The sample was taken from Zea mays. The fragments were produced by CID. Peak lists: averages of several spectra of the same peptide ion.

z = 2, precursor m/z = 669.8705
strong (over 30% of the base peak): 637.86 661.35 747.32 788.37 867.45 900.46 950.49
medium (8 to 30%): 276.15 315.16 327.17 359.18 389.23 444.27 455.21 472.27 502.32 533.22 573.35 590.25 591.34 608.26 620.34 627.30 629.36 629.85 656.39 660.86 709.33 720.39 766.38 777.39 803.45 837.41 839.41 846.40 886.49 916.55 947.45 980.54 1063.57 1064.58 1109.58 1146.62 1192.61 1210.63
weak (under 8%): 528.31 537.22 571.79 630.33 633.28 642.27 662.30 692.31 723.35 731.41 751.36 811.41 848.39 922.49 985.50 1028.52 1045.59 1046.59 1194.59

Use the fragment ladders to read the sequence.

In neutral form, the 2+ precursor at m/z 669.8705 has a mass of 1337.726 Da.

The y-ion series, read from the C-terminus, with a start of 19.018 (water plus a proton):
y2 276.15: +257.13 = possibly A + W, or E + K, or R + T
y3 389.23: +113.08 = L/I
y4 502.32: +113.09 = L/I
y5 573.35: +71.03 = A
y6 720.39: +147.04 = M(+15.99)
y7 867.45: +147.06 = F
y8 980.54: +113.09 = L/I
y9 1109.58: +129.04 = E
y10 1210.63: +101.05 = T
Last y ion to whole peptide (MH+): 128.10 = K

Stepping through the b ions from the N-terminus, beginning from a proton (1.007):
b(n) 472.27: +471.26 = a gap, left open
b(n) 766.38: +294.11 = possibly F + M(+15.99), or M + Y
b(n) 837.41: +71.03 = A
b(n) 950.49: +113.08 = L/I
b(n) 1063.57: +113.08 = L/I
b(n) 1192.61: +129.04 = E
MH+ minus water minus the last b ion: 128.11 = K

Match = KTELFM[Oxidation]ALIEK, mass (calc.) = 1337.726 Da. Telling L from I takes more than these masses.

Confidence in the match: 99%
Identified fragments: 637.86 = parent-64^2 | 867.45 = y7 | 661.35 = parent-17^2 | 950.49 = b8 | 276.15 = y2 | 1063.57 = b9 | 1210.63 = y10 | 660.86 = parent-18^2 | 837.41 = b7 | 803.45 = y7-64 | 1109.58 = y9 | 720.39 = y6 | 389.23 = y3 | 502.32 = y4 | 916.55 = y8-64 | 980.54 = y8 | 1064.58 = b9 iso1 | 1192.61 = b10 | 656.39 = y6-64 | 886.49 = b8-64 | 472.27 = b4 | 1146.62 = y10-64 | 573.35 = y5 | 766.38 = b6 | 444.27 = a4 | 922.49 = a8 | 1045.59 = y9-64 | 537.22 = int. ELFM[Oxidation]